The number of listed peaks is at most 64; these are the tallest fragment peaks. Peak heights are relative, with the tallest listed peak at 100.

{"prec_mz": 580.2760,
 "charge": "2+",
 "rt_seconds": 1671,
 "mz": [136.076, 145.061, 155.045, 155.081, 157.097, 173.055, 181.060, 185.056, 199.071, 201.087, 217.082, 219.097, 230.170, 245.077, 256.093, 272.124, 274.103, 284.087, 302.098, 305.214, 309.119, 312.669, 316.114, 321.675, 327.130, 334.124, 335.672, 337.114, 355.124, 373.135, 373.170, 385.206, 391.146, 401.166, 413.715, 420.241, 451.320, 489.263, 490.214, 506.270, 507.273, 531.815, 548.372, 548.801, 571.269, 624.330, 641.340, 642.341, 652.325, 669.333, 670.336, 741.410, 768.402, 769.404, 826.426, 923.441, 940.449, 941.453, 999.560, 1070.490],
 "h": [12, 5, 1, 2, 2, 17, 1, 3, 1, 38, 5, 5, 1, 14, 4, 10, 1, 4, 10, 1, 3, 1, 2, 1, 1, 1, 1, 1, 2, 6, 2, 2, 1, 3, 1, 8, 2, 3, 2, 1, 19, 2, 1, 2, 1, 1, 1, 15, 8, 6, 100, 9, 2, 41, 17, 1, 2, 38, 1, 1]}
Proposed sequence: [TMTpro]-DSYVGDEA - confident, 99%
Formula: C43[13C]7H75N9[15N]2O20; Theoretical neutral mass: 1158.5365 Da; Precursor mass error: +0.8 ppm; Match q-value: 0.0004; Measured neutral mass: 1158.537 Da; Peptide ends: one end was not made by the enzyme; Order taken from the database: none
Annotation: 219.097 y(2), 334.124 y(3), 391.146 y(4), 490.214 y(5), 420.241 b(1), 507.273 b(2), 670.336 b(3), 769.404 b(4), 826.426 b(5), 941.453 b(6), 1070.490 b(7), 201.087 y(2)-H2O, 316.114 y(3)-H2O, 373.135 y(4)-H2O, 489.263 b(2)-H2O, 652.325 b(3)-H2O, 923.441 b(6)-H2O, 642.341 a(3), 741.410 a(4), 571.269 prec-H2O^2+, 145.061 int GD-CO, 157.097 int VG, 173.055 int GD, 217.082 int DE-CO, 245.077 int DE, 272.124 int VGD, 284.087 int GDE-H2O, 302.098 int GDE, 401.166 int VGDE, 136.076 imm(Y), 305.214 intact tag

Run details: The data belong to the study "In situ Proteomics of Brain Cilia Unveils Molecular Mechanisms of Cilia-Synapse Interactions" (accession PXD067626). The sample was taken from Mus musculus. Sample conditions: extract: streptavidin-enriched biotinylated proteins. Enzyme used for proteolysis: trypsin. The method of fragmentation was HCD.